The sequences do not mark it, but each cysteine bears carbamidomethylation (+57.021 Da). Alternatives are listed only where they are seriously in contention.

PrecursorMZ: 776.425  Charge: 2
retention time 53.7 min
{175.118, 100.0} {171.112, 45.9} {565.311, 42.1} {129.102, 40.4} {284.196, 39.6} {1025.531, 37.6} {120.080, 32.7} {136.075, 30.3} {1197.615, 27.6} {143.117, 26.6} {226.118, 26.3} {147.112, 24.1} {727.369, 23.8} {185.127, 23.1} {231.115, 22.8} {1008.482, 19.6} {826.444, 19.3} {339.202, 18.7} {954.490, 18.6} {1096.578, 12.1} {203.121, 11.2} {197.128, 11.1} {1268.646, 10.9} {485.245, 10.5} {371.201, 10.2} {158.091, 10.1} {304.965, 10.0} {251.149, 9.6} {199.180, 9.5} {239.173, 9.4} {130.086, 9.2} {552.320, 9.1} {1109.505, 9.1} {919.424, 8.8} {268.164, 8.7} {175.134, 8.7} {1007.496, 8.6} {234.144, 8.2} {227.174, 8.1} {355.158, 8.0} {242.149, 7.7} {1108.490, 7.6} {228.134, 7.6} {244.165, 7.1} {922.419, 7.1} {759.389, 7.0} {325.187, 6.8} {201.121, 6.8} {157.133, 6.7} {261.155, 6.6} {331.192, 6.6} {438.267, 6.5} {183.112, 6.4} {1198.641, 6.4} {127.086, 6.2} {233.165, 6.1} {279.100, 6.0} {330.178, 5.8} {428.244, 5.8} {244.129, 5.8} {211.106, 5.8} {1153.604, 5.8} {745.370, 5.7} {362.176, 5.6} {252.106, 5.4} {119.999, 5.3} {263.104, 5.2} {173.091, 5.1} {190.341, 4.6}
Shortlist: {"VALATAAQVLENHSK": 0.99}
Modified residues: none
Theoretical neutral mass: 1550.8417 Da
Intensity explained: 40%
Bond coverage: 12 of 14
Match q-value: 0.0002
Protein match: TBC1 domain family, member 22B (Tbc1d22b, Q80VE5)
Stretches of unproven order: V1-A2, L10-E11
Annotation: 129.102 is y1-H2O | 130.086 is y1-NH3 | 143.117 is a2 | 147.112 is y1 | 171.112 is b2 | 226.118 is internal-ATA-H2O | 234.144 is y2 | 244.129 is internal-ATA | 284.196 is b3 | 371.201 is y3 | 438.267 is b5-H2O | 485.245 is y4 | 727.369 is y6 | 826.444 is y7 | 954.490 is y8 | 1025.531 is y9 | 1096.578 is y10 | 1197.615 is y11 | 1268.646 is y12

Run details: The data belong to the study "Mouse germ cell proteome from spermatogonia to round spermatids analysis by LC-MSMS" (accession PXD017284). The origin of the sample is Mus musculus. Recorded for this sample: material: male germ cells; fraction: fraction 4. The proteins had been digested by trypsin. How were the spectra acquired? On Q Exactive HF, using HCD.